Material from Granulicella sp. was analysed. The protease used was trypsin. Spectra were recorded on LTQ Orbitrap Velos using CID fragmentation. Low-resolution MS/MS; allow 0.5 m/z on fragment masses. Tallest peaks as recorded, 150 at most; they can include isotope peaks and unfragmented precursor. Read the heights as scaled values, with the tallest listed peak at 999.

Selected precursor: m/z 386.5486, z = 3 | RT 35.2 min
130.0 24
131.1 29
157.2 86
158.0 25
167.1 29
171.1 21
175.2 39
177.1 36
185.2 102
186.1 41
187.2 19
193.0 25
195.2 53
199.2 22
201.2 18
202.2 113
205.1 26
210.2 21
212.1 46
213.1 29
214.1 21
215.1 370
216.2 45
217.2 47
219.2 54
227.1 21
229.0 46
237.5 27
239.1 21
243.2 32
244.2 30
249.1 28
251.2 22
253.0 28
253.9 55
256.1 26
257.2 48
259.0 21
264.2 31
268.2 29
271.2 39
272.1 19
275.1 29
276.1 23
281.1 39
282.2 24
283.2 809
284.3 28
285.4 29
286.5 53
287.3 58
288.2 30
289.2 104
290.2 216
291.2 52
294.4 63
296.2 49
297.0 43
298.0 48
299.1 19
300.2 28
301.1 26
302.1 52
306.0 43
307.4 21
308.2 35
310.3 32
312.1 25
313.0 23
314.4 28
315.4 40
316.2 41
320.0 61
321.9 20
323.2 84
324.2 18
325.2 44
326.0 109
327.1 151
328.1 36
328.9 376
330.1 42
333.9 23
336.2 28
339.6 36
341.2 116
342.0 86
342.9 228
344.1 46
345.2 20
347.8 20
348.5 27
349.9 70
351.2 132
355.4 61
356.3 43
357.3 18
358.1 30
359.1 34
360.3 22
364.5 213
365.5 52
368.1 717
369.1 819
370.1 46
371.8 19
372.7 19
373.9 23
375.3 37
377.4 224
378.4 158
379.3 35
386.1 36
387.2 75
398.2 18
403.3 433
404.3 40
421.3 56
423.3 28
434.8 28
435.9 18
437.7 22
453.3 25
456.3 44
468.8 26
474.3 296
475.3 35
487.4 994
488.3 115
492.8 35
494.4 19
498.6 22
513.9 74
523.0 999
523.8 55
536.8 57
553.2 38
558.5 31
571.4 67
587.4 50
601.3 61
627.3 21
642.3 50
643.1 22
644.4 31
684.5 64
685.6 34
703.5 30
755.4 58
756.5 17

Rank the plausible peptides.
LADRDLALDR
P(correct): 99%

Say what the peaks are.
157.2  a2 or y1-H2O
175.2  y1
185.2  b2
202.2  y3^2+
290.2  y2
300.2  b3
342.9  b6^2+ or y6-H2O^2+
403.3  y3
404.3  y3 isotope
474.3  y4
475.3  y4 isotope
487.4  y8^2+
523.0  y9^2+
571.4  b5
587.4  y5
755.4  b7
756.5  b7 isotope

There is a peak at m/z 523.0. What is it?
It is y9^2+ at m/z 523.0: the last 9 residues (ADRDLALDR), charge 2+.

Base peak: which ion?
m/z 523.0 is labelled y9^2+, which refers to the last 9 residues (ADRDLALDR), charge 2+.